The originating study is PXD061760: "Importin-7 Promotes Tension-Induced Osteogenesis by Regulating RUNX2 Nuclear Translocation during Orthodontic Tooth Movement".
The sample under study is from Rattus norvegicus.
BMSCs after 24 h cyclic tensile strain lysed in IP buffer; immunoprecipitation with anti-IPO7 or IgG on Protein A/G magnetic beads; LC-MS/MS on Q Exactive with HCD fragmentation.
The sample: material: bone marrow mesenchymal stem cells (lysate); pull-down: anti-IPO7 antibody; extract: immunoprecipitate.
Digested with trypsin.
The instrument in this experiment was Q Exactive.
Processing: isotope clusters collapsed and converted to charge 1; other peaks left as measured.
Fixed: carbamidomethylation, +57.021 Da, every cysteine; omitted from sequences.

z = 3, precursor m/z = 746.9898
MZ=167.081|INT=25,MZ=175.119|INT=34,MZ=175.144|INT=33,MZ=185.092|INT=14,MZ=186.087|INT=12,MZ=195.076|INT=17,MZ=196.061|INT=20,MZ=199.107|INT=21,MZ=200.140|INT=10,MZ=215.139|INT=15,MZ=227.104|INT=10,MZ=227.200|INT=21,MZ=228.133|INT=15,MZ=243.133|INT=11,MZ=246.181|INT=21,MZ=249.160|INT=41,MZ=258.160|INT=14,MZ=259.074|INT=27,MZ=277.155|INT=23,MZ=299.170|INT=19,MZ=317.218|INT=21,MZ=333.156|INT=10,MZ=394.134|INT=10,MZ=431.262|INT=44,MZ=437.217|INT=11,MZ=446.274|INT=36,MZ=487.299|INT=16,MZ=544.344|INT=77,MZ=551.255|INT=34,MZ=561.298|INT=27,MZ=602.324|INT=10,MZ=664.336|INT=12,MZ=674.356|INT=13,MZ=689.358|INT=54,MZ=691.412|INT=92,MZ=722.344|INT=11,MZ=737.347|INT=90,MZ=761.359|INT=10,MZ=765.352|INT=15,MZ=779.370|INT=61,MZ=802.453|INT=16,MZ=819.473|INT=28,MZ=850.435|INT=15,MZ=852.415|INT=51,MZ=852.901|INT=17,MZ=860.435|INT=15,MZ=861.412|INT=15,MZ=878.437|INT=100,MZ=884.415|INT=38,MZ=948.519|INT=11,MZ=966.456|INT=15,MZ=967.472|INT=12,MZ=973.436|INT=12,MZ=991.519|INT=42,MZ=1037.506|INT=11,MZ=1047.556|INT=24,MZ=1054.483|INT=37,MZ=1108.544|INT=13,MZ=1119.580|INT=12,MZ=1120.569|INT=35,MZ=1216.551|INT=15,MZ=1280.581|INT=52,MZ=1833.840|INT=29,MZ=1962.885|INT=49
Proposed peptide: EM(ox)EENFALEAANYQDTIGR plus a sodium ion in place of a proton (+21.982 Da), site not determined (90%)
Protein match: Vimentin (Vim, P31000)
Organism: Rattus norvegicus
Explained peaks: 175.119 = y1, 259.074 = b2-H2O, 333.156 = int. NFA, 446.274 = y4, 561.298 = y5, 689.358 = y6, 722.344 = y13^2, 852.415 = y7, 852.901 = y15^2, 966.456 = y8, 973.436 = y17-NH3^2, 1037.506 = y9, 1108.544 = y10, 1833.840 = y16, 1962.885 = y17